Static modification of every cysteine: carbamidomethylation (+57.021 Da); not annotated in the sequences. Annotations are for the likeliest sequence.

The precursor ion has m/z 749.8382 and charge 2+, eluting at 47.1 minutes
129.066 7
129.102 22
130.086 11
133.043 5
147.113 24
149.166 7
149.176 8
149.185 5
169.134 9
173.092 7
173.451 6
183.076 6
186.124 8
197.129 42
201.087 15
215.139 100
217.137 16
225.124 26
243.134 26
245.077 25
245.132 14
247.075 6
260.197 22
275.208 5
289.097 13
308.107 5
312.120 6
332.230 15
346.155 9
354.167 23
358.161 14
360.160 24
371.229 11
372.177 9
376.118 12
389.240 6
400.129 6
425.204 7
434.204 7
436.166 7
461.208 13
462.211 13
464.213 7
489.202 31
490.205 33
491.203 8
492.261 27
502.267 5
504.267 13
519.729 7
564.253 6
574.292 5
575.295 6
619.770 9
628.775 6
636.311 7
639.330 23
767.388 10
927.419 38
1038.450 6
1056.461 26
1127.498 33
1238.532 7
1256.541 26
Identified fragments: 147.11: y(1); 275.21: y(2); 332.23: y(3); 492.26: y(4); 639.33: y(5); 767.39: y(6); 927.42: y(7); 464.21: y(7)++; 1056.46: y(8); 1127.50: y(9); 564.25: y(9)++; 1256.54: y(10); 628.78: y(10)++; 243.13: b(2); 372.18: b(3); 129.10: y(1)-H2O; 130.09: y(1)-NH3; 1038.45: y(8)-H2O; 519.73: y(8)-H2O++; 1238.53: y(10)-H2O; 619.77: y(10)-H2O++; 225.12: b(2)-H2O; 354.17: b(3)-H2O; 425.20: b(4)-H2O; 215.14: a(2); 173.09: int. EA-CO; 183.08: int. EA-H2O; 186.12: int. GK; 201.09: int. EA; 289.10: int. CQ; 308.11: int. FC; 346.16: int. CGK; 436.17: int. CQF; 133.04: imm C(cam)
Plausible peptides:
1. EIEAECQFCGKK (almost certain, 99%)
Calculated monoisotopic mass: 1497.6592 Da
Intensity explained: 60%
Cleavages seen: 10 of 11
Protein's organism: Fusobacterium nucleatum
Observed mass: 1497.662 Da
Residues the ladder does not order: E1-I2

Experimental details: Sample species: Fusobacterium nucleatum subsp. nucleatum ATCC 23726. The sample: strain: ATCC 23726; material: cells; genome: NZ_CP028109.1. Protease used: trypsin. Fragmentation by HCD; spectra measured on Orbitrap Fusion.